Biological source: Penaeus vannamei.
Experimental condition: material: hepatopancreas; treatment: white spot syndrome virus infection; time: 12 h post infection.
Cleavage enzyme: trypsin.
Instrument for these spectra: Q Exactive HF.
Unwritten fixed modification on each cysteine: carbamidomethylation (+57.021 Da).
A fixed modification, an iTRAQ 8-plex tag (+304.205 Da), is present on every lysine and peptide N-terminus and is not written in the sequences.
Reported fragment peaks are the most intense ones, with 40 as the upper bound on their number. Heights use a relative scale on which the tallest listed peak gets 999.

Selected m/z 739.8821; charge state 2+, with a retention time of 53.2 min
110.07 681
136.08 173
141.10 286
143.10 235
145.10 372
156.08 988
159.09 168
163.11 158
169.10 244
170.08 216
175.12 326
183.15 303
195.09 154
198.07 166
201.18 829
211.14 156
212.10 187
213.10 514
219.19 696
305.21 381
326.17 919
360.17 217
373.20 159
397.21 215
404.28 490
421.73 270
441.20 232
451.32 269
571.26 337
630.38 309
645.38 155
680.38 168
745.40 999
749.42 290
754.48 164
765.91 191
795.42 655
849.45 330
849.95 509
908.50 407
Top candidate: VFEDLPNFGH
P(correct): 0.99
Runners-up: none close
Modified residues: only the fixed ones | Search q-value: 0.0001 | Cleavage: one end was not made by the enzyme | Order not fixed by the main ion series: F2-E3, P6-N7
Fragment annotation:
110.07 681 imm H
136.08 173 n/a
141.10 286 n/a
143.10 235 n/a
145.10 372 n/a
156.08 988 y1+
159.09 168 n/a
163.11 158 n/a
169.10 244 n/a
170.08 216 n/a
175.12 326 n/a
183.15 303 n/a
195.09 154 y2-H2O+
198.07 166 n/a
201.18 829 n/a
211.14 156 n/a
212.10 187 n/a
213.10 514 y2+
219.19 696 n/a
305.21 381 n/a
326.17 919 internal DLP
360.17 217 y3+
373.20 159 n/a
397.21 215 n/a
404.28 490 b1+
421.73 270 n/a
441.20 232 n/a
451.32 269 n/a
571.26 337 y5+
630.38 309 n/a
645.38 155 n/a
680.38 168 b3+
745.40 999 n/a
749.42 290 n/a
754.48 164 n/a
765.91 191 n/a
795.42 655 b4+
849.45 330 n/a
849.95 509 n/a
908.50 407 b5+